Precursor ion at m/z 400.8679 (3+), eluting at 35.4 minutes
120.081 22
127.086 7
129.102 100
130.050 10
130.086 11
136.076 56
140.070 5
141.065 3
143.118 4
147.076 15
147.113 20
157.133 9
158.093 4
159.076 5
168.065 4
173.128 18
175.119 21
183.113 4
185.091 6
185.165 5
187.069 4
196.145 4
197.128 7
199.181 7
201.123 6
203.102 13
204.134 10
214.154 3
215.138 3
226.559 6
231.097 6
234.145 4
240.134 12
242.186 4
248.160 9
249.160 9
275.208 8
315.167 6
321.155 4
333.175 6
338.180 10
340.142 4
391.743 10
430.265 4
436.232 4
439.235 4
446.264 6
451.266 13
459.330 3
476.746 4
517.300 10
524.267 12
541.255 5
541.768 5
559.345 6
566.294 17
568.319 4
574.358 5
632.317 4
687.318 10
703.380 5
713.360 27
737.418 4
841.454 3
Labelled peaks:
imm F 120.08
imm Y 136.08
y1-NH3 158.09
y1 175.12
a2 203.10
b2 231.10
y2-NH3 321.16
y2 338.18
y3 451.27
y7-H2O++ 476.75
y4 566.29
y5 713.36
y6 841.45
Call: TEEKFDIYR, near certain, 99%
Modified residues: none
Mass error: -0.3 ppm
Matched intensity: 31%
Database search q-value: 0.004
Precursor neutral mass: 1199.582 Da
Stretches of unproven order: T1-E2

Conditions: The sample was sourced from Fervidobacterium pennivorans DSM 9078. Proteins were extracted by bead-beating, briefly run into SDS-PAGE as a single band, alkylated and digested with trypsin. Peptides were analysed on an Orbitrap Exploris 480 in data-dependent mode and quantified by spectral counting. Proteolytic enzyme: trypsin. Acquired on Orbitrap Exploris 480.